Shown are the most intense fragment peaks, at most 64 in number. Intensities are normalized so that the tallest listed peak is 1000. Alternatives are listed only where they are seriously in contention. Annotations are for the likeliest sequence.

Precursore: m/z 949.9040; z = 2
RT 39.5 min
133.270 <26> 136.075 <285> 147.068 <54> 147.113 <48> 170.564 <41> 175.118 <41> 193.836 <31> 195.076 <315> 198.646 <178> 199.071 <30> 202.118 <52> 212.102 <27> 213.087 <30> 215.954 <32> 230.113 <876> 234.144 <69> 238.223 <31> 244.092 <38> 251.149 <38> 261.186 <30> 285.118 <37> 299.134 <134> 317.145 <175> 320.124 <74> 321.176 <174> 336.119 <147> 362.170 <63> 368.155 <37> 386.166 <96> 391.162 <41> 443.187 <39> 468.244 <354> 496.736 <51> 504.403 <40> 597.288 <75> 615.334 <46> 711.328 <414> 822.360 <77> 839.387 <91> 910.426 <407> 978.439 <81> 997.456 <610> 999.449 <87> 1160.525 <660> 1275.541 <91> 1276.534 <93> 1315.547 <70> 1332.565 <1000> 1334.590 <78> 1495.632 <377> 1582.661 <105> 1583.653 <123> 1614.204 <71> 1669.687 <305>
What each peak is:
- y1 +K, 147.113
- y2 +S, 234.144
- y3 +S, 321.176
- y4 +F, 468.244
- y5 +E, 597.288
- y6 +N, 711.328
- y7 +Q, 839.387
- y8 +A, 910.426
- y9 +S, 997.456
- y10 +Y, 1160.525
- y11 +D, 1275.541
- y12 +G, 1332.565
- y13 +Y, 1495.632
- y14 +S, 1582.661
- y15 +S, 1669.687
- b2 +TQ, 230.113
- b3 +S, 317.145
- y7-NH3, 822.360
- y12-NH3, 1315.547
- b2-H2O, 212.102
- b2-NH3, 213.087
- b3-H2O, 299.134
- b4-H2O, 386.166
- a2, 202.118
- int. NE, 244.092
- int. YGD, 336.119
- int. NEF, 391.162
- int. AQNE, 443.187
- imm. Y, 136.075
- y11 M+1, 1276.534
- y14 M+1, 1583.653
Proposed sequence: TQSSYGDYSAQNEFSSK 0.99
Modifications: none | Molecular formula: C80H115N21O33 | Calculated mass: 1897.7966 Da | Precursor mass error: -1.7 ppm | Cleavages seen: 15 of 16

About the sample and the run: The sample material stems from Schistosoma mansoni. Sample conditions: material: esophageal fragment of adult worm; time: adult, 45 days after mouse infection. The digesting enzyme was trypsin. The mass spectrometer was Q Exactive HF.